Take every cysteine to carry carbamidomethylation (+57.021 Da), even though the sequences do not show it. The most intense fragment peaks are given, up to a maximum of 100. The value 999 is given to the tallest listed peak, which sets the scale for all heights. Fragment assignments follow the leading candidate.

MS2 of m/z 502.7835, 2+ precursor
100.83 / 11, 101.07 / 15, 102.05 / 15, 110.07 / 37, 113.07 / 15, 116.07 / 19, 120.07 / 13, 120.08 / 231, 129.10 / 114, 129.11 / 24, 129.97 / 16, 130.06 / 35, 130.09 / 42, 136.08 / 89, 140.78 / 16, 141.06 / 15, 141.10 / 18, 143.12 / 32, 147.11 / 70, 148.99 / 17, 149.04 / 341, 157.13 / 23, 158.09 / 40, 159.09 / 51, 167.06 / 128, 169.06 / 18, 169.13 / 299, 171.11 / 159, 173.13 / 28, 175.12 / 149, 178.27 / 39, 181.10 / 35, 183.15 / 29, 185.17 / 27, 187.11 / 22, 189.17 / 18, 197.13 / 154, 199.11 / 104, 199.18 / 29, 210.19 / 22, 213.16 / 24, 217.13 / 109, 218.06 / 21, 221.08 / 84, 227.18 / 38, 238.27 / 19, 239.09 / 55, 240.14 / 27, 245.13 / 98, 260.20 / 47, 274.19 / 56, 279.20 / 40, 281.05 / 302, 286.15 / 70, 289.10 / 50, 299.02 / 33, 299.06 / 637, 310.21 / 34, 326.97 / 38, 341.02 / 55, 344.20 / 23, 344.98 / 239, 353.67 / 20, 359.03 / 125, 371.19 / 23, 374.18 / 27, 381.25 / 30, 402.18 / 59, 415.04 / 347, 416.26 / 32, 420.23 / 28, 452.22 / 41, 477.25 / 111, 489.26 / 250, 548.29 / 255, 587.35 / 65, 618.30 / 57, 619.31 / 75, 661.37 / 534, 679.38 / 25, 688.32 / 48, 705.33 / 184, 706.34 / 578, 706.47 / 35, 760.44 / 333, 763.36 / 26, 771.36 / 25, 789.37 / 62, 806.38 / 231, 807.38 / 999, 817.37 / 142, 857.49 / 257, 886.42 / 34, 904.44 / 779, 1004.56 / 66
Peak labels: 147.11 = y1, 260.20 = y2, 420.23 = y3, 477.25 = y4, 548.29 = y5, 661.37 = y6, 760.44 = y7, 857.49 = y8, 245.13 = b2, 344.20 = b3, 129.10 = y1-H2O, 130.09 = y1-NH3, 217.13 = a2, 1004.56 = prec, 289.10 = AGC internal, 310.21 = PVL internal, 381.25 = PVLA internal, 402.18 = LAGC internal, 120.08 = immonium F
Rank 1: FPVLAGCLK, probability 0.99
PTMs: only the fixed ones
Error: -0.0 ppm
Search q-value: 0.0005
Protein: DNA-dependent protein kinase catalytic subunit (Prkdc, P97313)
Order not fixed by the main ion series: none

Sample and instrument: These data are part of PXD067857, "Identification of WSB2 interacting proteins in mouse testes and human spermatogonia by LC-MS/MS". The study's record names Homo sapiens and Mus musculus. The sample: material: testis lysate; treatment: control IgG pull-down. Enzyme used for proteolysis: trypsin. Analysis was carried out on Orbitrap Fusion Lumos. The peak lists were processed by MaxQuant, which moves fragments of known charge to their 1+ m/z.